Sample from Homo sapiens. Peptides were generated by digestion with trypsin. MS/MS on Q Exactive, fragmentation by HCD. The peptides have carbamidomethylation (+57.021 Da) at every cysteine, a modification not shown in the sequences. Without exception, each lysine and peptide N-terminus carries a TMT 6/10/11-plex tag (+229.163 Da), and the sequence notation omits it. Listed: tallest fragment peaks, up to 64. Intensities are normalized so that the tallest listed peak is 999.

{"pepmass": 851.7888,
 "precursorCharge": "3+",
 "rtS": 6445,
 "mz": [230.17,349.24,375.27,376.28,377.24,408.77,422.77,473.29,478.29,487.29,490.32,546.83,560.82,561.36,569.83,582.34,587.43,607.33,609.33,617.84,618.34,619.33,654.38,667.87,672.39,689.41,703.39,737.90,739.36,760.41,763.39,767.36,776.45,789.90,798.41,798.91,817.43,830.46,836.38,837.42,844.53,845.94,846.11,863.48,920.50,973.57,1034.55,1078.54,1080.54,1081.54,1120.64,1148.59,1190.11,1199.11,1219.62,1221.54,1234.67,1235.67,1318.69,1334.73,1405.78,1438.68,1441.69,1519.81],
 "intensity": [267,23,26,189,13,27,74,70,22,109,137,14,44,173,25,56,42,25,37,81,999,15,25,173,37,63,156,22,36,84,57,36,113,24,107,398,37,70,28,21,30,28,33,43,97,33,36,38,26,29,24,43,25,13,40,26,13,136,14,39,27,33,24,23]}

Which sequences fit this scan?
1) KQEEFDVANNGSSQANK (prob. 0.99)

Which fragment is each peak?
618.34 b6++, 230.17 tag ion, 376.28 y1, 667.87 b7++, 561.36 y3, 703.39 b8++, 490.32 y2, 1235.67 b6, 776.45 y5, 487.29 b4++, 920.50 y7, 760.41 b9++, 422.77 b3++, 473.29 y2-NH3, 689.41 y4, 560.82 b5++, 863.48 y6, 1148.59 y9, 587.43 b1, 1219.62 y10, 1334.73 b7, 672.39 y4-NH3, 817.43 b10++, 609.33 b6-H2O++, 1034.55 y8, 846.11 parent-NH3+++, 973.57 b4, 844.53 b3, 845.94 b11++, 1405.78 b8, 1080.54 b16-H2O++, 1120.64 b5, 1519.81 b9, 349.24 b2-H2O++, 478.29 b4-H2O++, 837.42 b11-NH3++, 1318.69 y11